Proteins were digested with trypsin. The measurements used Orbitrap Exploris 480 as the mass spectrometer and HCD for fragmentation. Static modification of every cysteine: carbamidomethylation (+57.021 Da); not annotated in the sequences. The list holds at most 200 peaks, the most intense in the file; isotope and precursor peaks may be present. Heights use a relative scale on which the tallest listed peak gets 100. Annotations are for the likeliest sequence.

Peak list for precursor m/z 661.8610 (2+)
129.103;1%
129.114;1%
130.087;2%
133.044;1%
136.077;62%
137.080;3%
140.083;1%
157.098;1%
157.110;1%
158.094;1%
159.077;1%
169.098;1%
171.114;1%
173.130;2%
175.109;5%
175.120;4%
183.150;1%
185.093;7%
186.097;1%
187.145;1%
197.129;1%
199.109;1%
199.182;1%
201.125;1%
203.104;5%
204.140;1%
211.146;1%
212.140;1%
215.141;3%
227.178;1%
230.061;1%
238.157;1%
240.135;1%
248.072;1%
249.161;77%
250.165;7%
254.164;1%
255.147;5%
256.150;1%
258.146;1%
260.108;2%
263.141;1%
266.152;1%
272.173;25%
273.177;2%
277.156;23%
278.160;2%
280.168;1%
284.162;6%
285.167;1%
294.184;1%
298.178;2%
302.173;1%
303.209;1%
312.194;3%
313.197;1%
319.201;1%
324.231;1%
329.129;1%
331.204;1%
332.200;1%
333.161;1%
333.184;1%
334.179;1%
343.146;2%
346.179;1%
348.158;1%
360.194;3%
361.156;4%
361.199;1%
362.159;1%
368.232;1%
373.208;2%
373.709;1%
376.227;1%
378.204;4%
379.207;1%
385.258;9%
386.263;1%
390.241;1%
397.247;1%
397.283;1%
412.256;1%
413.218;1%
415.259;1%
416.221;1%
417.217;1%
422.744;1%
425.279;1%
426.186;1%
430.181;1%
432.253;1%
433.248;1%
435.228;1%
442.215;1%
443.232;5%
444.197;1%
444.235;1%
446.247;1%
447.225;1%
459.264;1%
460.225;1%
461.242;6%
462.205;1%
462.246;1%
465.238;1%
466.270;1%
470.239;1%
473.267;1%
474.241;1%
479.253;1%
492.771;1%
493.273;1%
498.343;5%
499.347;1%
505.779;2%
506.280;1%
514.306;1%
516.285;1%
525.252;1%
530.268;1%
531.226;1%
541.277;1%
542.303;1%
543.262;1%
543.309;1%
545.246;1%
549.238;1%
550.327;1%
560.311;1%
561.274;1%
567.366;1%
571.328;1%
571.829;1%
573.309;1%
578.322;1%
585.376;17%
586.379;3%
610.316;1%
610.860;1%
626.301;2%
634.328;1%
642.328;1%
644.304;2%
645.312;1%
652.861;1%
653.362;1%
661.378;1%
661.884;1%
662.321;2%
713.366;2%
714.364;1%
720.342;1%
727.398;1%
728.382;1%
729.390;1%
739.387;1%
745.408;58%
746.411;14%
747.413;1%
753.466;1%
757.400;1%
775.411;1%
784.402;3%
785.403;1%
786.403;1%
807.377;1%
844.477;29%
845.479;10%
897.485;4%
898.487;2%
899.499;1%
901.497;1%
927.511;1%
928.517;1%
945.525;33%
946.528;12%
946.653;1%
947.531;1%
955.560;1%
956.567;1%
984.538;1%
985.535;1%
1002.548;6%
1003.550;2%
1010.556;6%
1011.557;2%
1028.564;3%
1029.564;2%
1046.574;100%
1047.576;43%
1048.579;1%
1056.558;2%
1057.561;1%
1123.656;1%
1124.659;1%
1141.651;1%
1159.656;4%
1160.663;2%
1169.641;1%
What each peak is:
* 175.120 = y1 +R
* 272.173 = y2 +P
* 385.258 = y3 +I
* 498.343 = y4 +L
* 585.376 = y5 +S
* 745.408 = y6 +C
* 373.208 = y6²⁺
* 844.477 = y7 +V
* 422.744 = y7²⁺
* 945.525 = y8 +T
* 473.267 = y8²⁺
* 1046.574 = y9 +T
* 1159.656 = y10 +I
* 277.156 = b2 +YI
* 378.204 = b3 +T
* 479.253 = b4 +T
* 578.322 = b5 +V
* 157.110 = y1-H2O
* 158.094 = y1-NH3
* 254.164 = y2-H2O
* 255.147 = y2-NH3
* 368.232 = y3-NH3
* 567.366 = y5-H2O
* 727.398 = y6-H2O
* 728.382 = y6-NH3
* 927.511 = y8-H2O
* 1028.564 = y9-H2O
* 1141.651 = y10-H2O
* 571.328 = y10-H2O²⁺
* 360.194 = b3-H2O
* 461.242 = b4-H2O
* 560.311 = b5-H2O
* 720.342 = b6-H2O
* 807.377 = b7-H2O
* 249.161 = a2
* 550.327 = a5
* 652.861 = prec-H2O²⁺
* 173.130 = internal TV-CO
* 175.109 = internal TT-CO
* 183.150 = internal IP-CO
* 185.093 = internal TT-H2O
* 187.145 = internal IT-CO
* 197.129 = internal IT-H2O
* 199.182 = internal LI-CO
* 201.125 = internal TV
* 203.104 = internal TT
* 211.146 = internal IP
* 215.141 = internal IT
* 227.178 = internal LI
* 230.061 = internal CS-H2O
* 248.072 = internal CS
* 260.108 = internal VC
* 284.162 = internal TTV-H2O
* 302.173 = internal TTV
* 324.231 = internal LIP
* 343.146 = internal TVC-H2O
* 361.156 = internal TVC
* 415.259 = internal ITTV
* 460.225 = internal VCSL
* 462.205 = internal TTVC
* 474.241 = internal CSLI
* 129.114 = immonium R
* 133.044 = immonium C(cam)
* 136.077 = immonium Y
* 137.080 = immonium Y M+1
* 186.097 = internal TT-H2O M+1
* 250.165 = a2 M+1
* 256.150 = y2-NH3 M+1
* 273.177 = y2 M+1
* 278.160 = b2 M+1
* 285.167 = internal TTV-H2O M+1
* 361.199 = b3-H2O M+1
* 362.159 = internal TVC M+1
* 373.709 = y6²⁺ M+1
* 379.207 = b3 M+1
* 386.263 = y3 M+1
* 462.246 = b4-H2O M+1
* 499.347 = y4 M+1
* 571.829 = y10-H2O²⁺ M+1
* 586.379 = y5 M+1
* 653.362 = prec-H2O²⁺ M+1
* 729.390 = y6-NH3 M+1
* 746.411 = y6 M+1
* 747.413 = y6 M+2
* 845.479 = y7 M+1
* 928.517 = y8-H2O M+1
* 946.528 = y8 M+1
* 947.531 = y8 M+2
* 1029.564 = y9-H2O M+1
* 1047.576 = y9 M+1
* 1048.579 = y9 M+2
* 1160.663 = y10 M+1
First choice: YITTVCSLIPR (confidence 99%)
Modified residues: only the fixed ones; Molecular formula: C59H99N15O17S; Calculated mass: 1321.7064 Da; Bonds covered: 10 of 10; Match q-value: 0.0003; Neutral mass: 1321.707 Da; Specificity: one end was not made by the enzyme; Stretches of unproven order: none